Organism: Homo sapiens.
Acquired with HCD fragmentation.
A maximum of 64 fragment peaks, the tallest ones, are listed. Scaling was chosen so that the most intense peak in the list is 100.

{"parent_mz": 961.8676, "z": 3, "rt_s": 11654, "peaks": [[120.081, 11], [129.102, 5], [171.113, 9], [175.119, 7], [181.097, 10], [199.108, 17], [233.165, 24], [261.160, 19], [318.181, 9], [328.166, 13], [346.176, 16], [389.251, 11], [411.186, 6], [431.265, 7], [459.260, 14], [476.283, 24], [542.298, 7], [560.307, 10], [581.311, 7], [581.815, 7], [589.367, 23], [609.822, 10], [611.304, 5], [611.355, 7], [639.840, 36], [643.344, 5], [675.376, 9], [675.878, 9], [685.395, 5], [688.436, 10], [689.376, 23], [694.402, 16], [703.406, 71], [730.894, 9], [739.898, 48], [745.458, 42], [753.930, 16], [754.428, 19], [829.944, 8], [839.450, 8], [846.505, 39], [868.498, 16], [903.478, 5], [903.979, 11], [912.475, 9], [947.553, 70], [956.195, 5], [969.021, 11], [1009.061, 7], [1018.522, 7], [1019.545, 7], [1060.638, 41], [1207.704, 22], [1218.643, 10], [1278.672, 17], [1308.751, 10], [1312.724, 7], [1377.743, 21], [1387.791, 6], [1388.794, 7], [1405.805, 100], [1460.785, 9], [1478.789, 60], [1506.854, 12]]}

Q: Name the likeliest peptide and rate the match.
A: IFGPPVKEPPTDVTPTFLTTGVLSTLR, 0.99

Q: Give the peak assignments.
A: imm F = 120.081, PT-CO internal = 171.113, y1 = 175.119, PT-H2O internal = 181.097, PT internal = 199.108, a2 = 233.165, b2 = 261.160, b3 = 318.181, PTF-H2O internal = 328.166, PTF internal = 346.176, y3 = 389.251, PPTD internal = 411.186, y4-NH3 = 459.260, y4 = 476.283, PTFLT internal = 560.307, y5 = 589.367, PPTDVT internal = 611.304, b6 = 611.355, b12++ = 639.840, y6 = 688.436, b13++ = 689.376, y13-H2O++ = 694.402, y13++ = 703.406, b14-H2O++ = 730.894, b14++ = 739.898, y7 = 745.458, y14++ = 753.930, y14++ M+1 = 754.428, b16-H2O++ = 829.944, y8 = 846.505, b8 = 868.498, b17-H2O++ = 903.478, b17++ = 912.475, y9 = 947.553, precursor-NH3+++ = 956.195, b18++ = 969.021, b19++ = 1019.545, y10 = 1060.638, y11 = 1207.704, b12 = 1278.672, y12 = 1308.751, b13 = 1377.743, y13-H2O = 1387.791, y13-H2O M+1 = 1388.794, y13 = 1405.805, b14-H2O = 1460.785, b14 = 1478.789, y14 = 1506.854

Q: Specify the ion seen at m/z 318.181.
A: The identity of the m/z 318.181 peak is b3: the first 3 residues (IFG), charge 1+.

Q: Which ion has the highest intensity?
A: mz=1405.805; ion=y13; description=the last 13 residues (PTFLTTGVLSTLR), charge 1+